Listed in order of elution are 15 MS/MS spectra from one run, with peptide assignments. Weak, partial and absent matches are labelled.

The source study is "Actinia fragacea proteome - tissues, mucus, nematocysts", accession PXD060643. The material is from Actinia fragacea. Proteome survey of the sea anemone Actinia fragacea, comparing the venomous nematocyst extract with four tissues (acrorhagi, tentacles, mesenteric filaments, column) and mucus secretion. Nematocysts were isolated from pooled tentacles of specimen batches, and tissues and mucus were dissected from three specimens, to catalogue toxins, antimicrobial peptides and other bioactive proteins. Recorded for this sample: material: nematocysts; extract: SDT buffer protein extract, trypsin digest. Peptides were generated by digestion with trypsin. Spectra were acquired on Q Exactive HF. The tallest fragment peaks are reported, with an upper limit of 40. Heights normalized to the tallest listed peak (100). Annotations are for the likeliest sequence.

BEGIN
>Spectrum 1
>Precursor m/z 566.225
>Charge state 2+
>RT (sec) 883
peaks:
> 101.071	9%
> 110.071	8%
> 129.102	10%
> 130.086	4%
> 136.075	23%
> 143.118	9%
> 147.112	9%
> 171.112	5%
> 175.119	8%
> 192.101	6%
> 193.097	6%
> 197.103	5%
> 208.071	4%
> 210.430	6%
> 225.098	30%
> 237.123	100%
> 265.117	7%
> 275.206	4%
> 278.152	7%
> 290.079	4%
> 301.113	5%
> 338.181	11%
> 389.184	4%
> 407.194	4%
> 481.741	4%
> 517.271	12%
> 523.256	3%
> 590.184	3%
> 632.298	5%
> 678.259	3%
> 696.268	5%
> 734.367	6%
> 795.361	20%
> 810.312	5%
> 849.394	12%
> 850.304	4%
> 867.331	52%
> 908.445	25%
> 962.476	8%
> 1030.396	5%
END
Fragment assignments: a_2 (237.123), y_7 (867.331), imm. Y (136.075), y_1-18 (129.102), y_1 (147.112), y_2 (278.152), b_2 (265.117), GNE internal (301.113), y_6 (810.312), y_5 (696.268), y_8 (1030.396), y_3-18 (389.184), y_3 (407.194), y_1-17 (130.086), EC[Carbamidomethyl] internal (290.079), y_7-17 (850.304), y_5-18 (678.259)
Best match: TYGNEC[Carbamidomethyl]EMK
Posterior probability: 99%
Close rivals: none

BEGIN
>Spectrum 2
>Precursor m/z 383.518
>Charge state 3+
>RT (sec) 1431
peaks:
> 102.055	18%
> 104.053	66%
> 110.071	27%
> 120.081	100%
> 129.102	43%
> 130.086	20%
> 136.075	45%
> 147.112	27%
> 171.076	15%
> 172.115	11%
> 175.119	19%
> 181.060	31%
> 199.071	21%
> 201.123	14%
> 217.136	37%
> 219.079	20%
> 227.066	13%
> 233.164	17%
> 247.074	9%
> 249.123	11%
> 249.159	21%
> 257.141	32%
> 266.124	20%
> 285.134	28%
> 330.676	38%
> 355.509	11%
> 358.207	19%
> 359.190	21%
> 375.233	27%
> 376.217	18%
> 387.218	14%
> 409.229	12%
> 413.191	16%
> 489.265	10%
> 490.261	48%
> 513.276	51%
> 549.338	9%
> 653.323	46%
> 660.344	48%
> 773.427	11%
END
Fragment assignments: imm. F (120.081), imm. M (104.053), y_4 (513.276), y_5 (660.344), y_1-18 (129.102), y_5^2 (330.676), y_4^2 (257.141), FH internal (285.134), imm. H (110.071), y_1 (147.112), y_3-17 (359.190), DM-28 internal (219.079), y_1-17 (130.086), HQ internal (266.124), y_3-18 (358.207), a_1 (102.055), y_3 (376.217), FHQ internal (413.191), y_6^2 (387.218), b_2-18 (227.066), y_6 (773.427), DM internal (247.074)
Best match: EDMIFHQTK
Posterior probability: 99%
Close rivals: none

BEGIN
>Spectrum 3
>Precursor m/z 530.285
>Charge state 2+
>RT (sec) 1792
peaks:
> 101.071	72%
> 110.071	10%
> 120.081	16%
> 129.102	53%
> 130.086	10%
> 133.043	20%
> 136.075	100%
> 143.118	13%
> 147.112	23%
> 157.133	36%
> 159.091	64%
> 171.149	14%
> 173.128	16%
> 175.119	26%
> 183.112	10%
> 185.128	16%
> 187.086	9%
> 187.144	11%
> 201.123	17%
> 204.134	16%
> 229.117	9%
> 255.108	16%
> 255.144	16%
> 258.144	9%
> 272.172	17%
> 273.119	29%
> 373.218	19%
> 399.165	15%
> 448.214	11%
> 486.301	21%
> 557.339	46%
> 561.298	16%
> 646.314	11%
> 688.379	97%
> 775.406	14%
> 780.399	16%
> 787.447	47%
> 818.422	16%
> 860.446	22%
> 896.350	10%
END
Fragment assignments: y_6 (688.379), imm. Q (101.071), y_7 (787.447), y_5 (557.339), b_3 (273.119), y_1 (175.119), y_4 (486.301), y_3 (373.218), y_2 (272.172), y_2-17 (255.144), b_3-18 (255.108)
Best match: GSQVMAITPR
Posterior probability: 99%
Close rivals: none

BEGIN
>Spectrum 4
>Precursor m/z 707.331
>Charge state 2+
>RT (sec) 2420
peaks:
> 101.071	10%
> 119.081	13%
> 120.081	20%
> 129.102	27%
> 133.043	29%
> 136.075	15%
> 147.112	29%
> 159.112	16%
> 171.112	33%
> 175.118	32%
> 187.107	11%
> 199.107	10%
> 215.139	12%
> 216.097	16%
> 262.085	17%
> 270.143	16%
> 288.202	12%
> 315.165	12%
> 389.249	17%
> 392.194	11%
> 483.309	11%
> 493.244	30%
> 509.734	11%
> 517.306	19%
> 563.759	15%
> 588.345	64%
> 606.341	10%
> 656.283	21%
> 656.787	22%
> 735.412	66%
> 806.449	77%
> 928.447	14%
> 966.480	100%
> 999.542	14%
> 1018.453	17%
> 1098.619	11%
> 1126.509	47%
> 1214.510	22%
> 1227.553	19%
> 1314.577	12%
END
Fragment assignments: y_8 (966.480), y_7 (806.449), y_6 (735.412), y_5 (588.345), y_9 (1126.509), y_1 (175.118), imm. C(cam) (133.043), imm. F (120.081), y_10 (1227.553), y_4 (517.306), y_3 (389.249), TC[Carbamidomethyl] internal (262.085), a_2 (159.112), b_3-18 (270.143), y_9^2 (563.759), y_2 (288.202), y_11 (1314.577), TL internal (215.139), b_2 (187.107), imm. Q (101.071)
Best match: VSTC[Carbamidomethyl]C[Carbamidomethyl]AFAQTLR
Posterior probability: 99%
Close rivals: none

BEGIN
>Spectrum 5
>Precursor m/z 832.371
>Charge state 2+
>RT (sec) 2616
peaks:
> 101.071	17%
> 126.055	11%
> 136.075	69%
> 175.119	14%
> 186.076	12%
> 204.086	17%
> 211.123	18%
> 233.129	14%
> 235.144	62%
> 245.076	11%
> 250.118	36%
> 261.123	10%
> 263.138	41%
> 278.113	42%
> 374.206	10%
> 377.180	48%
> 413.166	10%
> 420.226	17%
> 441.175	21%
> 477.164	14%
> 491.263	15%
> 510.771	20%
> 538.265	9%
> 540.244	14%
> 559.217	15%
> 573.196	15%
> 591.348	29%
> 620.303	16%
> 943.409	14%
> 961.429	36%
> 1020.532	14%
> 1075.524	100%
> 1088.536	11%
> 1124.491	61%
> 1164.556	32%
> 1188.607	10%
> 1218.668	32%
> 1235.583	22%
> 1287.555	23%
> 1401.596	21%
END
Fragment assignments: imm. Y (136.075), a_2 (235.144), y_9 (1124.491), b_3 (377.180), YN internal (278.113), b_2 (263.138), YN-28 internal (250.118), y_8 (961.429), y_10 (1287.555), YNY internal (441.175), y_11 (1401.596), y_3 (420.226), y_5 (620.303), PDEAC[Carbamidomethyl] internal (573.196), y_4 (491.263), y_8-18 (943.409), b_4 (540.244), DE internal (245.076), PDEA internal (413.166)
Best match: VYNYYEPDEAC[Carbamidomethyl]IK
Posterior probability: 99%
Close rivals: none

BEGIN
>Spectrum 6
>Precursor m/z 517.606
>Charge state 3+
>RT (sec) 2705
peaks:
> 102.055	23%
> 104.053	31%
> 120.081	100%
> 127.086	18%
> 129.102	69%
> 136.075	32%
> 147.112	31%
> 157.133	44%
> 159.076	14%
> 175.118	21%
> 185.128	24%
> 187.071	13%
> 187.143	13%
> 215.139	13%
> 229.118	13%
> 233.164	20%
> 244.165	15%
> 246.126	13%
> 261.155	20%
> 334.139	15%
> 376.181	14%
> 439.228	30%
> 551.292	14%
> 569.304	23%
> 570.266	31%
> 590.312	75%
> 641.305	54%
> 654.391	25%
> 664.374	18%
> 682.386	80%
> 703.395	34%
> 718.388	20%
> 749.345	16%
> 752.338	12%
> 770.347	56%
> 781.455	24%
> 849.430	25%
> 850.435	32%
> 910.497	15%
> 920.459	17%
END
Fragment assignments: b_6 (682.386), y_6 (770.347), y_5 (641.305), imm. Y (136.075), imm. M (104.053), y_4 (570.266), y_3 (439.228), a_6 (654.391), b_7 (781.455), a_1 (102.055), b_5 (569.304), y_1 (175.118), b_6-18 (664.374), b_8 (910.497), b_5-18 (551.292), VE internal (229.118), y_6-18 (752.338)
Best match: ESRPVLVEAMTYR
Posterior probability: 99%
Close rivals: none

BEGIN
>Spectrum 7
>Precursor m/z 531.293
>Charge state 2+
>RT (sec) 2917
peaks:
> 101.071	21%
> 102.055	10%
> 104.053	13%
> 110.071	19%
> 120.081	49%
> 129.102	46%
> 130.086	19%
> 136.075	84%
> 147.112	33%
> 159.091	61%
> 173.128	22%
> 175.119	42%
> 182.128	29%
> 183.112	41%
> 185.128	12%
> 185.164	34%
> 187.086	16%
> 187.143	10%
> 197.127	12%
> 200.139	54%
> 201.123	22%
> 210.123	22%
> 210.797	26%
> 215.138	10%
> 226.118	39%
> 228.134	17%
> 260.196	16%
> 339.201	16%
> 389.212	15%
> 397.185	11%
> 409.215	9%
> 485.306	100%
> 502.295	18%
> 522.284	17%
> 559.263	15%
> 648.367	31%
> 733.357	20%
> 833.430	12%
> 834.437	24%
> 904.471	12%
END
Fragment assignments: y_4 (485.306), imm. Y (136.075), imm. W (159.091), a_2 (200.139), y_1-18 (129.102), PQ internal (226.118), y_1 (147.112), y_5 (648.367), y_6 (834.437), b_2-18 (210.123), a_1 (101.071), y_1-17 (130.086), b_2 (228.134), parent-18^2 (522.284), PQL internal (339.201), y_2 (260.196), b_4-18 (559.263), b_3-17 (397.185), y_6-17^2 (409.215)
Best match: QVWYPQLK
Posterior probability: 99%
Close rivals: none

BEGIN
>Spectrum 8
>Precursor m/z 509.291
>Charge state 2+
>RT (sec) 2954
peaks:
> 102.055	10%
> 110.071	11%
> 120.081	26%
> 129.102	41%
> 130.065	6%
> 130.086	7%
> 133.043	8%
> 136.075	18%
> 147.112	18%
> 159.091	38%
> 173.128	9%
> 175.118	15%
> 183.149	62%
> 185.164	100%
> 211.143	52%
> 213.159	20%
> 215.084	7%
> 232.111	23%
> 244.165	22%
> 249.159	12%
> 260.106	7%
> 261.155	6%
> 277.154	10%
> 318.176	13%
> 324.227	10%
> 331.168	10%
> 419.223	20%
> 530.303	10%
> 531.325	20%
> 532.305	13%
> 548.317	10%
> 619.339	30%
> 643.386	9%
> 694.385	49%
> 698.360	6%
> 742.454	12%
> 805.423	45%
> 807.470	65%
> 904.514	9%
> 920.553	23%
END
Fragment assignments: a_2 (185.164), y_7 (805.423), y_1-18 (129.102), imm. W (159.091), y_6 (619.339), b_2 (213.159), y_4 (419.223), y_1 (147.112), y_5 (532.305), y_3 (318.176), y_1-17 (130.086), y_2 (261.155)
Best match: LVWSLTGNK
Posterior probability: 99%
Close rivals: none
Probable co-eluting peptide: PLLYSVVAR/2 at m/z 509.31, with y_1 (175.118), b_2 (211.143), b_3 (324.227), y_5 (531.325), y_6 (694.385), y_7 (807.470), y_8 (920.553)

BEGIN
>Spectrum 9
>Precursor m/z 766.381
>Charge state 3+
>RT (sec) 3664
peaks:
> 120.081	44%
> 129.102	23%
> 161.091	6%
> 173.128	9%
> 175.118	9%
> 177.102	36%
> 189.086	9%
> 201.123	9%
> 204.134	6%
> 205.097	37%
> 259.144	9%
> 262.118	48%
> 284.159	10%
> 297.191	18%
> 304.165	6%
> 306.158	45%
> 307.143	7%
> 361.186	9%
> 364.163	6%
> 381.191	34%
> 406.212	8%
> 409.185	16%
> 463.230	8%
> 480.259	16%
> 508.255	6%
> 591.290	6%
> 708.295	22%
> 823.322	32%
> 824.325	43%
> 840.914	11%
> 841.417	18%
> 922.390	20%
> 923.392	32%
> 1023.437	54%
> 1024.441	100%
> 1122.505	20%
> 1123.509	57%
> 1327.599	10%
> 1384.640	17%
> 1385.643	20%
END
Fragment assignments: imm. F (120.081), y_1-18 (129.102), y_11 M+1 (1385.643), y_14^2 M+1 (841.417), y_11 (1384.640), y_14^2 (840.914), b_3-18 (284.159), b_2 (189.086), y_2 (204.134), a_2 (161.091)
Best match: TSLESVPAKPETIDWEFYGK
Posterior probability: 60%
Close rivals: something unlisted - 40%
Probable co-eluting peptide: GFGFVTVDSAEDMR/2 at m/z 765.85, with y_1 (175.118), b_2 (205.097), b_3 (262.118), y_2 (306.158), b_4 (409.185), b_5 (508.255), y_6 (708.295), y_7 (823.322), y_8 (922.390), y_9 (1023.437), y_10 (1122.505)

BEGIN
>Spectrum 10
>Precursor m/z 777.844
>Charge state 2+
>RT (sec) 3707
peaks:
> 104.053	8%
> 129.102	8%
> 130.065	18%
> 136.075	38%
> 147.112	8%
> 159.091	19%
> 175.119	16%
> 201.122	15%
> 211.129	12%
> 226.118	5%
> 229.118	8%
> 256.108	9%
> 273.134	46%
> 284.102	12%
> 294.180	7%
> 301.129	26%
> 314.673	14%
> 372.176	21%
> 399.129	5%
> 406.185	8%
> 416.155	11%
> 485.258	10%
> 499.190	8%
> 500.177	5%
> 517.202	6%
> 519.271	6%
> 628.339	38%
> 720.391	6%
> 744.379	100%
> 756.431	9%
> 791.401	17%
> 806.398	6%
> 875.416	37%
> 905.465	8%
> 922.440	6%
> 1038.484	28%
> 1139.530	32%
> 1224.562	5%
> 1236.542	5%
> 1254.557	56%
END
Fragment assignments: y_6 (744.379), y_10 (1254.557), a_2 (273.134), imm. Y (136.075), y_7 (875.416), y_9 (1139.530), y_8 (1038.484), b_2 (301.129), imm. W (159.091), y_1 (175.119), b_2-17 (284.102), b_3 (416.155), b_4-18 (499.190), imm. M (104.053), y_3 (406.185), b_4 (517.202), y_4 (519.271), b_4-17 (500.177), b_3-17 (399.129), PQ internal (226.118), y_10-18 (1236.542)
Best match: NWDTYMPQLAC[Carbamidomethyl]R
Posterior probability: 99%
Close rivals: none
Probable co-eluting peptide: KDLYANTVLSGGSTMYPGIADR/3 at m/z 777.05, with y_6 (628.339), y_7 (791.401), b_7 (806.398), b_8 (905.465), y_8 (922.440), y_12 (1224.562)

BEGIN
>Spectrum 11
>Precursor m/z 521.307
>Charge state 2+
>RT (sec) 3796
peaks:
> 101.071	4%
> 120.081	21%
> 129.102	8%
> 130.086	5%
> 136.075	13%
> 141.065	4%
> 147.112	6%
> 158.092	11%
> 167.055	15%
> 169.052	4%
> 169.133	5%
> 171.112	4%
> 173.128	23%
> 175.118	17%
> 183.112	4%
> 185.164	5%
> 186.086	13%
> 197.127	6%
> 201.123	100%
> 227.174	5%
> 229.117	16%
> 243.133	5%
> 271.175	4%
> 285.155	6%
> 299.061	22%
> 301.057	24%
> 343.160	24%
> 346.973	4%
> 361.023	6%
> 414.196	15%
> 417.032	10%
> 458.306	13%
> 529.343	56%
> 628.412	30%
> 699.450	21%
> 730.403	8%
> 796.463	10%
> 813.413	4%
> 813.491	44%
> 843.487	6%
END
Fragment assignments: a_2 (201.123), y_5 (529.343), y_8 (813.491), y_6 (628.412), b_3 (343.160), y_7 (699.450), y_1 (175.118), b_2 (229.117), b_4 (414.196), y_4 (458.306), NA internal (186.086), y_1-17 (158.092), y_8-17 (796.463), NAV internal (285.155), LL internal (227.174), y_2-17 (271.175), AV internal (171.112)
Best match: DINAVAGLLR
Posterior probability: 99%
Close rivals: none

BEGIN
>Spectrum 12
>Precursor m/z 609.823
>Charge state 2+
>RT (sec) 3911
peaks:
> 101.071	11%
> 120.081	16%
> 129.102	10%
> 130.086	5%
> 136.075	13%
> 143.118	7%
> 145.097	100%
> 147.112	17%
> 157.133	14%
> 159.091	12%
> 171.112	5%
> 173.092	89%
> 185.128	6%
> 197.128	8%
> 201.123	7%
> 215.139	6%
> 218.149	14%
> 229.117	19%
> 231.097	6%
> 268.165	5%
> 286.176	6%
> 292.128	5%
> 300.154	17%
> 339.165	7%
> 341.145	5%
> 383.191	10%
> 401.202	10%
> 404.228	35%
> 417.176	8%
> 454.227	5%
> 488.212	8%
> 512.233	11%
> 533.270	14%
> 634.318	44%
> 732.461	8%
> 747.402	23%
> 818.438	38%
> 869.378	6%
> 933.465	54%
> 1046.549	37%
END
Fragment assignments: a_2 (145.097), b_2 (173.092), y_8 (933.465), y_5 (634.318), y_7 (818.438), y_9 (1046.549), y_3 (404.228), y_6 (747.402), LD internal (229.117), y_1 (147.112), ALD internal (300.154), AL-28 internal (157.133), y_4 (533.270), y_2 (218.149), imm. W (159.091), y_1-18 (129.102), b_4-18 (383.191), b_4 (401.202), IT-18 internal (197.128), TEWA internal (488.212), TEW internal (417.176), y_2-17 (201.123), b_3 (286.176), AL internal (185.128), TE internal (231.097), IT internal (215.139), b_5-18 (454.227), y_1-17 (130.086), b_3-18 (268.165)
Best match: TALDAITEWAK
Posterior probability: 99%
Close rivals: none

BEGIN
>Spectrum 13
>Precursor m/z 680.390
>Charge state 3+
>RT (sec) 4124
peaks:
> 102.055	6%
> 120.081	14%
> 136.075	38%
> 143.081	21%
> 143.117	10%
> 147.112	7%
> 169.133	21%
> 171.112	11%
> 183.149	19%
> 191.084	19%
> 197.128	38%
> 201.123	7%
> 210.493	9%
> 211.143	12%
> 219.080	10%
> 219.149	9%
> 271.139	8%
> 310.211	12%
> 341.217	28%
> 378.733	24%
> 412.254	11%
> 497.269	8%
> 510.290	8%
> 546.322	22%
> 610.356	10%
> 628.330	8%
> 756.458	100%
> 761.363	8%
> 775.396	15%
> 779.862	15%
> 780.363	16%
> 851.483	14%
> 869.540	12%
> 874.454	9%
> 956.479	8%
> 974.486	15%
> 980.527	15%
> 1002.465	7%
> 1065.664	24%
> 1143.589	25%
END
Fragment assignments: y_7 (756.458), y_7^2 (378.733), y_10 (1065.664), y_5 (546.322), b_10 (974.486), imm. F (120.081), PVI internal (310.211), y_8 (869.540), PISAQL internal (610.356), a_2 (219.149), b_10-18 (956.479), PISAQ internal (497.269), y_1 (147.112), imm. E (102.055)
Best match: FVQGTIAEGAPVIPISAQLK
Posterior probability: 90%
Close rivals: none

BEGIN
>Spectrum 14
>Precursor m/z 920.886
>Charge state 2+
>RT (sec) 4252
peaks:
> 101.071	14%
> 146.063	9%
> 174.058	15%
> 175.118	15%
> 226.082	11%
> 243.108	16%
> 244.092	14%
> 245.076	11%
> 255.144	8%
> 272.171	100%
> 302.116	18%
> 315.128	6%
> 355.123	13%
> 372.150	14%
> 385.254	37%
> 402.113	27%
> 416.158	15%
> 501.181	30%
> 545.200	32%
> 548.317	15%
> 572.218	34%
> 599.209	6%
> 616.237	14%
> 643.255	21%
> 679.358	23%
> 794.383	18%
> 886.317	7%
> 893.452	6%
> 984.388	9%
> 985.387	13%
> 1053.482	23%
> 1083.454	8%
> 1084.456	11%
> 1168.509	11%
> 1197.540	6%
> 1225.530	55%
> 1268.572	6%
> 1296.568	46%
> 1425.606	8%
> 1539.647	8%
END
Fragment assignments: y_2 (272.171), y_10 (1225.530), y_11 (1296.568), y_3 (385.254), b_4 (545.200), y_8 (1053.482), y_5 (679.358), b_2 (302.116), y_6 (794.383), QN internal (243.108), y_4 (548.317), b_3 (416.158), y_1 (175.118), b_1 (174.058), NE internal (244.092), imm. Q (101.071), QNE internal (372.150), b_5 (616.237), NE-18 internal (226.082), y_9 (1168.509), a_1 (146.063), y_2-17 (255.144), y_13 (1539.647), y_12 (1425.606), NEA internal (315.128), y_7 (893.452), b_5-17 (599.209)
Best match: [Acetyl]-MQNEAGDC[Carbamidomethyl]VDMYIPR
Posterior probability: 99%
Close rivals: none

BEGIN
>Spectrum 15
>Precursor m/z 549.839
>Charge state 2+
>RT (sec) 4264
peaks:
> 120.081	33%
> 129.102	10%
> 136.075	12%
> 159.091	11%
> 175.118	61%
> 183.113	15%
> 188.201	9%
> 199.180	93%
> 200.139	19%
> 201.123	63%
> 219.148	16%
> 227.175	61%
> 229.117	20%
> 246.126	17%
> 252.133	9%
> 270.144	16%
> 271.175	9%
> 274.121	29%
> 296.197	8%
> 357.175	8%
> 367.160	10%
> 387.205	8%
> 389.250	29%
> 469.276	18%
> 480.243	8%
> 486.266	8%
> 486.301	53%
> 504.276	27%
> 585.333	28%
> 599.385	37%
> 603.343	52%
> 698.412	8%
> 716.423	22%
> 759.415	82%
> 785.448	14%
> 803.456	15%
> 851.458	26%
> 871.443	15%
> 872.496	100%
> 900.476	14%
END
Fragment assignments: y_7 (872.496), a_2 (199.180), y_6 (759.415), b_2 (227.175), y_1 (175.118), y_4 (486.301), y_5 (599.385), LC[Carbamidomethyl] internal (274.121), y_3 (389.250), y_4-17 (469.276), LC[Carbamidomethyl]-28 internal (246.126), y_2-17 (271.175), LLC[Carbamidomethyl] internal (387.205)
Best match: LLLC[Carbamidomethyl]LPTLR
Posterior probability: 99%
Close rivals: none